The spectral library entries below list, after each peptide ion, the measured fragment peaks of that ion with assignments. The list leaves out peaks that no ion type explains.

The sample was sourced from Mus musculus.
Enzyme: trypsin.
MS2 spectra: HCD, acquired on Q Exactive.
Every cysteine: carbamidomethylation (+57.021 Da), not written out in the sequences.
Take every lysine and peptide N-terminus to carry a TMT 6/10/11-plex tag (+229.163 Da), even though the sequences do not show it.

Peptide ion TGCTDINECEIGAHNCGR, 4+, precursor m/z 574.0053
{102.0553, 30} "immonium E"
{110.0716, 59} "immonium H"
{112.0872, 5} "immonium R-NH3"
{133.0430, 57} "immonium C(cam)"
{158.0925, 6} "y1-NH3"
{175.1189, 25} "y1"
{209.1033, 5} "internal AH"
{216.0979, 13} "internal NE-CO"
{218.0594, 4} "internal GC"
{226.0821, 13} "internal NE-H2O"
{230.1702, 17} "whole tag"
{232.1404, 11} "y2"
{244.0747, 10} "internal CT-H2O"
{244.0928, 19} "internal NE"
{252.1090, 6} "internal HN"
{262.0856, 17} "internal CT"
{266.1244, 7} "internal GAH"
{272.0699, 20} "internal EC-H2O"
{275.0806, 5} "internal NC"
{290.0803, 32} "internal EC"
{303.2228, 9} "a1"
{322.1399, 43} "y5++"
{357.6586, 8} "y6++"
{380.1692, 4} "internal GAHN"
{386.1693, 32} "y7++"
{392.1707, 20} "y3"
{401.1126, 8} "internal ECE-H2O"
{403.1653, 4} "internal CEI"
{404.1231, 8} "internal NEC"
{419.1226, 5} "internal ECE"
{442.7110, 21} "y8++"
{489.1876, 9} "y4-NH3"
{498.2276, 13} "y9-H2O++"
{506.2141, 54} "y4"
{548.2713, 5} "b3"
{578.7344, 4} "y10-NH3++"
{587.2471, 7} "y10++"
{626.2458, 5} "y5-NH3"
{643.2721, 48} "y5"
{649.3191, 4} "b4"
{714.3106, 19} "y6"
{746.3336, 13} "b5-H2O"
{754.3035, 10} "y7-NH3"
{764.3444, 45} "b5"
{771.3309, 100} "y7"
{849.4331, 4} "a6"
{877.4288, 7} "b6"
{884.4149, 32} "y8"
{1013.4584, 13} "y9"
{1173.4901, 8} "y10"
Reliability: very strong, 99%

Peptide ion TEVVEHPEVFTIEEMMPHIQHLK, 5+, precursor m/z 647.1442
{101.0709, 5} "immonium Q"
{102.0549, 43} "immonium E"
{104.0528, 40} "immonium M"
{110.0711, 100} "immonium H"
{120.0805, 56} "immonium F"
{187.1434, 8} "internal TI-CO"
{199.1069, 11} "internal PE-CO"
{207.1232, 18} "internal HP-CO"
{215.1382, 5} "internal TI"
{223.1544, 14} "internal HI-CO"
{227.1018, 35} "internal PE"
{230.1693, 29} "whole tag"
{231.0966, 6} "internal EE-CO"
{233.0944, 5} "internal EM-CO"
{235.1180, 80} "internal HP"
{241.0808, 7} "internal EE-H2O"
{242.1488, 3} "internal IQ"
{243.1330, 5} "internal IE"
{251.1492, 13} "internal HI"
{259.0914, 17} "internal EE"
{261.0894, 5} "internal EM"
{313.7116, 11} "y3++"
{326.1697, 26} "internal PEV"
{335.5432, 5} "y6+++"
{348.2019, 11} "internal PHI"
{366.1575, 4} "internal MPH"
{367.8943, 8} "y7+++"
{372.1208, 6} "internal EEM-H2O"
{376.2742, 67} "y1"
{379.2074, 7} "internal HIQ"
{390.1313, 6} "internal EEM"
{434.2826, 10} "y5++"
{460.2585, 9} "b2"
{462.7512, 38} "b6++"
{473.2384, 5} "internal PEVF"
{476.2596, 7} "internal PHIQ"
{489.3579, 50} "y2"
{502.8117, 28} "y6++"
{511.2773, 5} "b7++"
{542.8264, 3} "y7-NH3++"
{551.3380, 73} "y7++"
{559.3268, 12} "b3"
{575.7985, 79} "b8++"
{613.3181, 4} "internal PHIQH"
{616.8603, 8} "y8++"
{625.3323, 66} "b9++"
{626.4158, 36} "y3"
{658.3951, 13} "b4"
{682.3774, 8} "y9++"
{698.8661, 30} "b10++"
{726.4008, 4} "internal PHIQHL"
{736.4636, 7} "y4-H2O"
{737.4484, 13} "y4-NH3"
{737.8927, 4} "y10-H2O++"
{740.3847, 67} "b11-H2O++"
{746.8984, 6} "y10++"
{749.3896, 12} "b11++"
{754.4741, 28} "y4"
{787.4366, 47} "b5"
{796.9260, 7} "b12-H2O++"
{802.4146, 5} "y11-H2O++"
{811.4197, 9} "y11++"
{867.5573, 20} "y5"
{870.4507, 8} "b13++"
{896.5004, 9} "a6"
{924.4948, 35} "b6"
{934.9734, 5} "b14++"
{1004.6160, 5} "y6"
{1101.6685, 8} "y7"
Reliability: very strong, 99%

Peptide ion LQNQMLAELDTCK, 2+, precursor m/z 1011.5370
{101.0713, 4} "immonium Q"
{133.0428, 3} "immonium C(cam)"
{230.1698, 100} "whole tag"
{243.1081, 5} "internal QN"
{315.2585, 16} "a1"
{343.2535, 23} "b1"
{376.2751, 23} "y1"
{443.3173, 4} "a2"
{471.3121, 17} "b2"
{536.3062, 10} "y2"
{557.3610, 3} "a3"
{585.3553, 12} "b3"
{637.3525, 34} "y3"
{685.4180, 9} "a4"
{713.4125, 21} "b4"
{752.3790, 10} "y4"
{816.4560, 6} "a5"
{844.4537, 20} "b5"
{865.4613, 11} "y5"
{929.5404, 5} "a6"
{957.5364, 17} "b6"
{994.5045, 10} "y6"
{1003.0273, 9} "precursor-NH3++"
{1028.5743, 10} "b7"
{1065.5424, 13} "y7"
{1157.6158, 13} "b8"
{1178.6282, 10} "y8"
{1270.7000, 4} "b9"
{1309.6683, 6} "y9"
{1385.7308, 10} "b10"
{1551.7687, 5} "y11"
{1662.7902, 3} "y12-NH3"
Reliability: very strong, 99%

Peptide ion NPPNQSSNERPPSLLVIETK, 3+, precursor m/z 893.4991
{102.0552, 3} "immonium E"
{112.0870, 4} "immonium R-NH3"
{185.0918, 3} "internal PS"
{212.1024, 4} "internal PN"
{230.1697, 89} "whole tag"
{264.1340, 3} "internal PPS-H2O"
{282.1441, 4} "internal PPS"
{309.1552, 4} "internal PPN"
{316.2174, 30} "a1"
{344.2123, 100} "b1"
{376.2749, 20} "y1"
{395.2285, 4} "internal PPSL"
{437.2133, 4} "internal PPNQ"
{441.2649, 10} "b2"
{477.3225, 26} "y2"
{508.3112, 4} "internal PPSLL"
{524.2462, 3} "internal PPNQS"
{606.3645, 21} "y3"
{607.3785, 5} "internal PPSLLV"
{652.3615, 4} "b4"
{663.4140, 10} "y10++"
{677.3373, 15} "b10++"
{719.4483, 19} "y4"
{741.4645, 8} "y11++"
{779.0963, 37} "y19+++"
{780.4177, 4} "b5"
{818.5156, 10} "y5"
{867.4504, 3} "b6"
{874.4465, 3} "b14++"
{887.4933, 5} "precursor-H2O+++"
{887.8242, 18} "precursor-NH3+++"
{906.5230, 3} "y14++"
{930.9862, 5} "b15++"
{931.6013, 7} "y6"
{950.0393, 7} "y15++"
{980.5237, 4} "b16++"
{1014.0695, 4} "y16++"
{1071.0897, 6} "y17++"
{1101.5895, 4} "b18++"
{1119.6147, 19} "y18++"
{1159.1390, 5} "y19-H2O++"
{1159.6323, 10} "y19-NH3++"
{1168.1418, 67} "y19++"
{1197.5651, 4} "b9"
{1228.7708, 4} "y9"
{1325.8219, 17} "y10"
{1336.6427, 6} "b10-NH3"
Reliability: very strong, 99%

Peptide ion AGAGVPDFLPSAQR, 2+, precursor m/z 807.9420
{101.0713, 5} "immonium Q"
{112.0871, 5} "immonium R-NH3"
{120.0808, 20} "immonium F"
{158.0921, 7} "y1-NH3"
{175.1187, 40} "y1"
{230.1698, 100} "whole tag"
{238.1180, 6} "internal PSA-H2O"
{256.1277, 3} "internal PSA"
{273.2119, 18} "a1"
{286.1499, 6} "y2-NH3"
{301.2069, 20} "b1"
{303.1772, 4} "y2"
{330.2335, 4} "a2"
{358.2281, 20} "b2"
{360.1545, 10} "internal PDF"
{384.1868, 8} "internal PSAQ"
{401.2148, 5} "y7-NH3++"
{401.2704, 16} "a3"
{429.2651, 15} "b3"
{458.2920, 4} "a4"
{486.2864, 49} "b4"
{541.2712, 18} "y5-NH3"
{557.3596, 31} "a5"
{558.2991, 15} "y5"
{585.3546, 40} "b5"
{671.3796, 4} "y6"
{797.4338, 24} "b7"
{818.4498, 38} "y7"
{819.4530, 39} "y7 13C"
{944.5056, 9} "b8"
{1030.5238, 17} "y9"
{1057.5859, 5} "b9"
{1186.6154, 4} "y11"
Reliability: very strong, 99%

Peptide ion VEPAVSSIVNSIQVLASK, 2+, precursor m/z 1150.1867
{169.0967, 6} "internal PA"
{202.0817, 3} "internal NS"
{228.1335, 2} "internal QV"
{230.1696, 100} "whole tag"
{242.1493, 2} "internal IQ"
{268.1648, 5} "internal PAV"
{301.2428, 32} "a1"
{315.1655, 2} "internal NSI"
{329.1825, 2} "internal SIQ"
{329.2376, 51} "b1"
{341.2173, 2} "internal IQV"
{355.1963, 4} "internal PAVS"
{376.2747, 29} "y1"
{387.2229, 2} "internal VSSI"
{414.2332, 3} "internal SIVN"
{430.2852, 25} "a2"
{442.2279, 3} "internal PAVSS"
{443.2246, 3} "internal NSIQ"
{458.2799, 90} "b2"
{463.3064, 38} "y2"
{534.3435, 37} "y3"
{555.3370, 6} "b3"
{598.3745, 10} "a4"
{626.3692, 28} "b4"
{647.4271, 30} "y4"
{697.4424, 11} "a5"
{725.4373, 23} "b5"
{746.4951, 17} "y5"
{794.4589, 3} "b6-H2O"
{812.4697, 10} "b6"
{857.5286, 4} "y6-NH3"
{871.5070, 3} "a7"
{874.5533, 16} "y6"
{881.4910, 10} "b7-H2O"
{899.5009, 15} "b7"
{984.5896, 4} "a8"
{987.6365, 6} "y7"
{994.5739, 6} "b8-H2O"
{1012.5845, 14} "b8"
{1074.6693, 7} "y8"
{1111.6532, 10} "b9"
{1141.6785, 8} "precursor-NH3++"
{1188.7120, 9} "y9"
{1189.7148, 10} "y9 13C"
{1225.6967, 6} "b10"
{1287.7802, 9} "y10"
{1294.7150, 2} "b11-H2O"
{1295.7219, 3} "b11-H2O 13C"
{1312.7281, 5} "b11"
{1313.7294, 5} "b11 13C"
{1407.8018, 2} "b12-H2O"
{1408.8049, 3} "b12-H2O 13C"
{1425.8140, 3} "b12"
{1426.8143, 4} "b12 13C"
{1487.8931, 3} "y12"
{1488.8970, 4} "y12 13C"
{1553.8696, 4} "b13"
{1574.9292, 6} "y13"
{1575.9296, 9} "y13 13C"
{1652.9379, 3} "b14"
{1842.0869, 4} "y16"
Reliability: very strong, 99%